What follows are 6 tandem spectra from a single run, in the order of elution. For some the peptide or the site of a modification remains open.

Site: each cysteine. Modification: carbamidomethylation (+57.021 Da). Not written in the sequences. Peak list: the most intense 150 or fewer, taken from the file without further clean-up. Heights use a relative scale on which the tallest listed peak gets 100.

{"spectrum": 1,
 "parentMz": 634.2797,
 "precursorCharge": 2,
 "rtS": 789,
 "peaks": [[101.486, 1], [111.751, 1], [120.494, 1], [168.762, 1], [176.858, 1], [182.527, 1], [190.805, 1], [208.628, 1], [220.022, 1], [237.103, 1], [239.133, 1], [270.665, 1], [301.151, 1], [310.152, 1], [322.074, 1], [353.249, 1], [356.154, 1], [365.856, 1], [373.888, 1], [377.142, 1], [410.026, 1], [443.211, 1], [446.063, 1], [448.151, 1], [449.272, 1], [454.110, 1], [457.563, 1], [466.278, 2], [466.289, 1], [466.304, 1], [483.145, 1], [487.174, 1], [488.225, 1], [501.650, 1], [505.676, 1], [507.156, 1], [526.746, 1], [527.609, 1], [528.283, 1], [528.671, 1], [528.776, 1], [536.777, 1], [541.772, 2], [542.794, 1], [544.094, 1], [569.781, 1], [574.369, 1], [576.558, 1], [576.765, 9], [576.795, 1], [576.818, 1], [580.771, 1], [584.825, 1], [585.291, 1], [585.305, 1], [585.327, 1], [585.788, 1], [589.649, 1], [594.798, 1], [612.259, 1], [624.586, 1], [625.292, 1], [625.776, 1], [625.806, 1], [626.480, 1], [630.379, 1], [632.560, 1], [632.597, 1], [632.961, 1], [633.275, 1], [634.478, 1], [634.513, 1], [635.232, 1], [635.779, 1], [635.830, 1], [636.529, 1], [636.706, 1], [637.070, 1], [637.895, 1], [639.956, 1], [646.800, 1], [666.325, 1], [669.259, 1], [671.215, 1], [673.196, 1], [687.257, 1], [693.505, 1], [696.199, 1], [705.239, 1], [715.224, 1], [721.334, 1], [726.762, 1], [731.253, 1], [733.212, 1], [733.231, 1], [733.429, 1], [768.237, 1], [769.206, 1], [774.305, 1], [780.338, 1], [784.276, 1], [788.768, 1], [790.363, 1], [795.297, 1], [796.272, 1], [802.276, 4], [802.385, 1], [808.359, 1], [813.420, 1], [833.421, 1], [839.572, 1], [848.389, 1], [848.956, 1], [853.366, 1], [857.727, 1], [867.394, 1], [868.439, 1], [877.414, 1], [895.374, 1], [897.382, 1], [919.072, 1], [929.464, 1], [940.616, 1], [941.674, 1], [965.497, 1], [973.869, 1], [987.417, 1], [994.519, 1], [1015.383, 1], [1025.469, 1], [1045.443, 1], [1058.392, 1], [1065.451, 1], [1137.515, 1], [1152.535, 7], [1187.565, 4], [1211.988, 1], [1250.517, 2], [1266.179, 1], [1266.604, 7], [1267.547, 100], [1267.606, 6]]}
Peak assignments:
  466.278 y4
  780.338 y6 +Y(ph)A
  895.374 y7 +D
  1152.535 y9 +TR
  576.765 y9 2+
  731.253 b5
  802.276 b6 +A
  356.154 b3-NH3
  784.276 b6-H2O
  585.291 precursor-H3PO4 2+
  625.776 precursor-NH3 2+
  1267.547 precursor
ID: DTRDY(ph)APPPR
Probability correct: 0.85
Alternatives: none
Formula: C51H79N16O20P
Matched intensity: 63%
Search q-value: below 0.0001
Neutral mass: 1266.545 Da
Order not shown by the fragments: T2-R3, P7-R10

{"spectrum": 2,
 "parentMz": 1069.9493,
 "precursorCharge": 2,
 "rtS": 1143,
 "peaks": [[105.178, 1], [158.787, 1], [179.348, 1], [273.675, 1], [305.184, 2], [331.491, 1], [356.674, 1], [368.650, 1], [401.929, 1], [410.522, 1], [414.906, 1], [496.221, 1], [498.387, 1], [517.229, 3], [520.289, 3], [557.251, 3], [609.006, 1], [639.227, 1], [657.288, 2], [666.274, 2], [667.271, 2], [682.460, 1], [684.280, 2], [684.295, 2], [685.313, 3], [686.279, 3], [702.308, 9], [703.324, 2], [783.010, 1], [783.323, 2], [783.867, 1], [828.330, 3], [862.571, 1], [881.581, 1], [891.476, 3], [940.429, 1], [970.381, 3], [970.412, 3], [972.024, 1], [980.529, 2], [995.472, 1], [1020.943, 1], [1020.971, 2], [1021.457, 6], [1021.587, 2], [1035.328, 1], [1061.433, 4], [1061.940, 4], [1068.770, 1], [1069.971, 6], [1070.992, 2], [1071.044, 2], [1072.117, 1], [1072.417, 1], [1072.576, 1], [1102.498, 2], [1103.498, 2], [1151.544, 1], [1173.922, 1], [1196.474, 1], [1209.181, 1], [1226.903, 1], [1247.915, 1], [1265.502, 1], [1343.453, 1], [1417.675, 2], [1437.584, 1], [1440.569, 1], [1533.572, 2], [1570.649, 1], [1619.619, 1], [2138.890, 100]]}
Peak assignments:
  305.184 y3 +SAK
  1102.498 y12
  1437.584 y15 +PGT(ph)
  783.323 y16 2+ +Q
  517.229 b5
  702.308 b7 +GQ
  1619.619 b16
  1265.502 y13-H2O
  684.295 b7-H2O
  1020.971 precursor-H3PO4 2+
  1061.433 precursor-NH3 2+
  2138.890 precursor
  1061.940 precursor-NH3 2+ 13C
  1103.498 y12 13C
ID: SLSDNGQPGT(ph)PDPADSGGTSAK
Probability correct: 0.65
Alternatives: SLSDNGQPGTPDPADS(ph)GGTSAK [0.20]
Neutral mass: 2137.884 Da

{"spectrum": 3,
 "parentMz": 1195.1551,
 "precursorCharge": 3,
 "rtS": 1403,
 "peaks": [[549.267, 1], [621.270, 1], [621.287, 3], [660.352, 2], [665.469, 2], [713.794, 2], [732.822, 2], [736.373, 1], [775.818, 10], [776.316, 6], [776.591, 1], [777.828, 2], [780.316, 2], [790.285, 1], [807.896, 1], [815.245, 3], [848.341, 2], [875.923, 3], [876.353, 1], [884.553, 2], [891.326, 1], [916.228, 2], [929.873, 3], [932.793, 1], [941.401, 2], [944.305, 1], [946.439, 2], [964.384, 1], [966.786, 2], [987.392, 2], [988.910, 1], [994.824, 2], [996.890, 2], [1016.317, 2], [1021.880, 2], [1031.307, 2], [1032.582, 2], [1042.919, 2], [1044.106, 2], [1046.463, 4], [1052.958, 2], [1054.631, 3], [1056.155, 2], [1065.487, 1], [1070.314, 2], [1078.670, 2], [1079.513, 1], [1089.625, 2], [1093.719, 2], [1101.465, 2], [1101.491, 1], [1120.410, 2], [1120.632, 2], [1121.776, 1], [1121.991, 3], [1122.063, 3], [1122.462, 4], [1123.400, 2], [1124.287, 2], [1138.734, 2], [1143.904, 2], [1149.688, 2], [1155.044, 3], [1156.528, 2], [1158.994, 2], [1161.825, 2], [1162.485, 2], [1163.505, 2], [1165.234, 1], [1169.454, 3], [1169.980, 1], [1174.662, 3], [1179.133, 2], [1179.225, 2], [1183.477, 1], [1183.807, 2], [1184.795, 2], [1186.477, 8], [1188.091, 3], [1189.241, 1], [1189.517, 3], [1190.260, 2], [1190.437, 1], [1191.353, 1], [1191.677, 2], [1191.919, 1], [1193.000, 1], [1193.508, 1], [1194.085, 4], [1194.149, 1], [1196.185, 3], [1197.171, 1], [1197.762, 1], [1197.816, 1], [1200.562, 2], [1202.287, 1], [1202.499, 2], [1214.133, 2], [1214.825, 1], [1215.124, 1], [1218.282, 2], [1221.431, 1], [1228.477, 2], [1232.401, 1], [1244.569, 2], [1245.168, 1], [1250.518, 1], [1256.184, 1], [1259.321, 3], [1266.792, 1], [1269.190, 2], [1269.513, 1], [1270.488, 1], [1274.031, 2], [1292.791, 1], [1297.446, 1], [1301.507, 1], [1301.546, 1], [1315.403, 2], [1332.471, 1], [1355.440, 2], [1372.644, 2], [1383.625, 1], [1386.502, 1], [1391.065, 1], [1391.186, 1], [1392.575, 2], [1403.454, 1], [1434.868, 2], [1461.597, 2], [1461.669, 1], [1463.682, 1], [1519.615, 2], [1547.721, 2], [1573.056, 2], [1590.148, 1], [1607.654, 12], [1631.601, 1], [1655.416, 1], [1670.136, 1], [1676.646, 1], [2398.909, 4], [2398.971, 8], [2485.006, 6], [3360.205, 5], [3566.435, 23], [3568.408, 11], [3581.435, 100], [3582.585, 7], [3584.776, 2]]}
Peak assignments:
  775.818 y14 2+
  1607.654 y15 +G
  1122.462 y21 2+
  2485.006 y24 +SPG
  621.270 b6
  1186.477 b11
  1169.454 b11-NH3
  1162.485 precursor-H3PO4 3+
  776.316 y14 2+ 13C
ID: QGGYSQSNYNSPGSGQNYSGPPSSY(ph)QSSQGGYGR
Probability correct: 0.25
Alternatives: QGGYSQSNYNSPGSGQNYSGPPS(ph)SYQSSQGGYGR [0.10]; QGGYSQSNYNSPGSGQNYSGPPSSYQS(ph)SQGGYGR [0.05]
Neutral mass: 3582.443 Da

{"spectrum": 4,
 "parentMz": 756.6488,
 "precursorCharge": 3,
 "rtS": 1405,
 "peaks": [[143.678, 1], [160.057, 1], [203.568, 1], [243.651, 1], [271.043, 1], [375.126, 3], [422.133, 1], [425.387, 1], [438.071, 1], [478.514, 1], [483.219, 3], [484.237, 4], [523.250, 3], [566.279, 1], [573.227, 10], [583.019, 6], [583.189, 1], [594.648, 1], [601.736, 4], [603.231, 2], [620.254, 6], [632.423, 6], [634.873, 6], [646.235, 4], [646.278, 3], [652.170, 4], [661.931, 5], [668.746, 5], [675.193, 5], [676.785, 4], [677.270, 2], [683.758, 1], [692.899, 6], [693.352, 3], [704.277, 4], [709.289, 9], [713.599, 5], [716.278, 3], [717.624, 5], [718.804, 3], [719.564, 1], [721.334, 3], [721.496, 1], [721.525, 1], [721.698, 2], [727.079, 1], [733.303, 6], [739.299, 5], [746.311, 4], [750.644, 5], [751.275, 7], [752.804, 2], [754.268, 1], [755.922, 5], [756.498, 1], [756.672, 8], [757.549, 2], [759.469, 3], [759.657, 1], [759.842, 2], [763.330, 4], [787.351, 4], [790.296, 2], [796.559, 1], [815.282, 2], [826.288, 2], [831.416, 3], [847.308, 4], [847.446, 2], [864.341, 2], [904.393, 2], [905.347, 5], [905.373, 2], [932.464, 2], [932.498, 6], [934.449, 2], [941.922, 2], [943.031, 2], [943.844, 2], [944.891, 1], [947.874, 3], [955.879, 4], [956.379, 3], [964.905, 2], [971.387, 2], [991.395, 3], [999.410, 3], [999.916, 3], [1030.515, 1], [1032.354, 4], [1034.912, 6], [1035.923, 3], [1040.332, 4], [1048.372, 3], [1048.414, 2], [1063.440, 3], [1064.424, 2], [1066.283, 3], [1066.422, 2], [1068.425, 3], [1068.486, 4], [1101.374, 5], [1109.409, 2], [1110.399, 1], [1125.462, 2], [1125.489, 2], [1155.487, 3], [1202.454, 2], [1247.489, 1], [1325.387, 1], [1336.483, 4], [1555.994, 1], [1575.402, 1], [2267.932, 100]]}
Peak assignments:
  932.464 y9
  718.804 y13 2+
  999.410 y20 2+
  1034.912 y21 2+ +A
  1063.440 y22 2+ +G
  709.289 y22 3+
  1336.483 b15
  668.746 b15 2+
  1066.422 b13-H2O
  905.373 b22-H3PO4 2+
  750.644 precursor-H2O 3+
  2267.932 precursor
  999.916 y20 2+ 13C
ID: AAGAGGSGSESDHT(ph)APSGVGSSWR
Probability correct: 0.70
Alternatives: AAGAGGS(ph)GSESDHTAPSGVGSSWR [0.10]; AAGAGGSGSES(ph)DHTAPSGVGSSWR [0.05]
Neutral mass: 2266.925 Da

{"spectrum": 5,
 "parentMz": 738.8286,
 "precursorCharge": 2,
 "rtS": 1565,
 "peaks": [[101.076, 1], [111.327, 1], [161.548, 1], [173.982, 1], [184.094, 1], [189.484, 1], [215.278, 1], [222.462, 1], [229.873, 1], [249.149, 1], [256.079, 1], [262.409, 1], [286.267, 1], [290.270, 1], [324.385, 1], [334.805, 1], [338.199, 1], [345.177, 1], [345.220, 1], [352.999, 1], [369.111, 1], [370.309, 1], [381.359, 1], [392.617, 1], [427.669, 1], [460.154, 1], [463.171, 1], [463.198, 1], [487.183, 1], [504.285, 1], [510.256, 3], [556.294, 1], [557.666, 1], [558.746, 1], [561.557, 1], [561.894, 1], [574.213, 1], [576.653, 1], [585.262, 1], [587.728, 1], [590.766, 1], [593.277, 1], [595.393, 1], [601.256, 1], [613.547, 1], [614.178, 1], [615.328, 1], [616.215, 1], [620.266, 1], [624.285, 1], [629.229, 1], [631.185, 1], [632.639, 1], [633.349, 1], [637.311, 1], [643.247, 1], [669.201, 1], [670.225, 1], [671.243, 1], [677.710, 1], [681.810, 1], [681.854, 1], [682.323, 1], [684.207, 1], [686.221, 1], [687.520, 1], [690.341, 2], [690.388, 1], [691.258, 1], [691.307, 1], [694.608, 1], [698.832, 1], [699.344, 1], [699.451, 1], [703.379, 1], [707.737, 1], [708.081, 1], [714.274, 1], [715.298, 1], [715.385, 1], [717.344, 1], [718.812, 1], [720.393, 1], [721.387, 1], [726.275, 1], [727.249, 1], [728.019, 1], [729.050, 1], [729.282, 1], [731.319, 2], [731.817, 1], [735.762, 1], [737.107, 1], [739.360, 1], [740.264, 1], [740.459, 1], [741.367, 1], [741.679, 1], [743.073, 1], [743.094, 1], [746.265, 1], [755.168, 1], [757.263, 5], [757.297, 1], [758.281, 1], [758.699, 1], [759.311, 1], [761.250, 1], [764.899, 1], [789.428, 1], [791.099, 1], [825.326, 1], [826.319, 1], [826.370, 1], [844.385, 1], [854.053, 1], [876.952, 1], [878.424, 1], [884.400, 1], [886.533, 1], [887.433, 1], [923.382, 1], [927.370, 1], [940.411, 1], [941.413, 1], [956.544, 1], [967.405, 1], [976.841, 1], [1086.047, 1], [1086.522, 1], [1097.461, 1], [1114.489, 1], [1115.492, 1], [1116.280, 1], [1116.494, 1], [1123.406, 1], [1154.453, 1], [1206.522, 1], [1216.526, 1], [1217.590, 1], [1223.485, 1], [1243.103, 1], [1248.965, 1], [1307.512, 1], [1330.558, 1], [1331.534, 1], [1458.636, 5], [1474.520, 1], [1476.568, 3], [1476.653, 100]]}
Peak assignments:
  510.256 y4
  720.393 y6 +PL
  757.263 b6
  427.669 b7 2+ +P
  967.405 b8 +L
  1114.489 b9 +F
  601.256 b10 2+ +S
  1330.558 b11 +E
  345.177 y3-H2O
  703.379 y6-NH3
  1097.461 b9-NH3
  1476.653 precursor
  1115.492 b9 13C
  1116.494 b9 13C2
ID: DRY(ph)GGQPLFSEK
Probability correct: 0.90
Alternatives: none
Formula: C62H94N17O23P
Matched intensity: 60%
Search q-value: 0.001
Neutral mass: 1475.643 Da
Order not shown by the fragments: D1-Q6

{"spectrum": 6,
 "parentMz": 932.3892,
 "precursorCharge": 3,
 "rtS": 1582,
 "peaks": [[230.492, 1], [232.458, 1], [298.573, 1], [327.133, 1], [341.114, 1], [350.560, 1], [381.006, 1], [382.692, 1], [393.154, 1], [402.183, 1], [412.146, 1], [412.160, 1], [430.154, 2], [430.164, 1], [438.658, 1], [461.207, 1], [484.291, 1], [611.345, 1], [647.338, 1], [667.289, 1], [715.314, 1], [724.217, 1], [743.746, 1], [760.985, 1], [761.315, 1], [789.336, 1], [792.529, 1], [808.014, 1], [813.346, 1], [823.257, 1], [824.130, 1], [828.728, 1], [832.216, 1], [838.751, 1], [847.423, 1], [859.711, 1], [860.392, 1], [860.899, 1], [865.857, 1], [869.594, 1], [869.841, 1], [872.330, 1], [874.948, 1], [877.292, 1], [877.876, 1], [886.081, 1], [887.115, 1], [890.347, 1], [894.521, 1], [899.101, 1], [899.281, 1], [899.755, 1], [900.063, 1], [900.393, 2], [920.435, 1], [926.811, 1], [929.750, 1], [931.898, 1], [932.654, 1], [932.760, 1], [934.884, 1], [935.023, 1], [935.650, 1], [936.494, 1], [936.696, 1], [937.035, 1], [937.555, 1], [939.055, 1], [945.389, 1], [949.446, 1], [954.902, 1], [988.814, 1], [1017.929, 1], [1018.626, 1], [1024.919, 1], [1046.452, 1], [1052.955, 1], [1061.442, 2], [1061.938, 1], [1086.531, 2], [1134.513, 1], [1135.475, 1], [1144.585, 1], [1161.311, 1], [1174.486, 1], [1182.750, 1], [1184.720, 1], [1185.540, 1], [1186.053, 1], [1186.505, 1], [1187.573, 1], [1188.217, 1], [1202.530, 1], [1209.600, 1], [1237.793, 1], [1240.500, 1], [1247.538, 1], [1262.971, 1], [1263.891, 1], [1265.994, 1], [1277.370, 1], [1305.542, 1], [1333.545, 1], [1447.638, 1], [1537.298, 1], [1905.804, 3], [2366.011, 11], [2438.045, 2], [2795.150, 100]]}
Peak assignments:
  813.346 y7
  1905.804 y17
  1017.929 y18 2+ +E
  1061.442 y19 2+ +S
  2366.011 y21 +PF
  430.154 b5
  890.347 b9
  1134.513 y21-H3PO4 2+
  1174.486 y21-H2O 2+
  341.114 b4-H2O
  412.146 b5-H2O
  872.330 b9-H2O
  1265.994 b24-NH3 2+
  2795.150 precursor
  1061.938 y19 2+ 13C
ID: GEGDAPFSEPGTTS(ph)TQRPSS(ph)PETATK
Probability correct: 0.10
Alternatives: GEGDAPFSEPGTTSTQRPS(ph)S(ph)PETATK [0.10]; GEGDAPFSEPGT(ph)TSTQRPSS(ph)PETATK [0.05]; GEGDAPFSEPGTT(ph)STQRPSS(ph)PETATK [0.05]
Neutral mass: 2794.146 Da

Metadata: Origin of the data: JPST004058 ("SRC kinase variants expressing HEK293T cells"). Sample origin: Homo sapiens. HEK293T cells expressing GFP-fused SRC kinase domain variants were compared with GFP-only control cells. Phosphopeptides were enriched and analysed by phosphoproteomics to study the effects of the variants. Experimental condition: strain: HEK293T; material: cell lysate; extract: TiO2 phosphopeptide enrichment. Proteins were cut into peptides with trypsin.